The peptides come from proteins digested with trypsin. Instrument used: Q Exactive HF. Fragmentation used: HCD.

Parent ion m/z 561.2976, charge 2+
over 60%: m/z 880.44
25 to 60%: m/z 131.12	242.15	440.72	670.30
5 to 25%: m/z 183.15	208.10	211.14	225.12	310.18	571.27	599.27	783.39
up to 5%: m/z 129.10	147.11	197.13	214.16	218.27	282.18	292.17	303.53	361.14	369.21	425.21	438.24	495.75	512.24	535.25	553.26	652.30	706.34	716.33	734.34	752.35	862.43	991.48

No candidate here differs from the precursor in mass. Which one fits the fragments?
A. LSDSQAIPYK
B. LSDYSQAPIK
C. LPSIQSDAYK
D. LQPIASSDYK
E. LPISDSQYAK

D, peptide LQPIASSDYK.

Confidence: very high
Peak assignments:
- y1, 147.11
- y2, 310.18
- y3, 425.21
- y4, 512.24
- y5, 599.27
- y6, 670.30
- y7, 783.39
- y8, 880.44
- y8^2, 440.72
- b2, 242.15
- y1-H2O, 129.10
- y2-H2O, 292.17
- y6-H2O, 652.30
- y8-H2O, 862.43
- y9-NH3, 991.48
- y9-H2O^2, 495.75
- b2-NH3, 225.12
- a2, 214.16
- int PI-CO, 183.15
- int PI, 211.14
- int PIA, 282.18
- int ASSD, 361.14
- int PIAS, 369.21
- int PIASSD, 571.27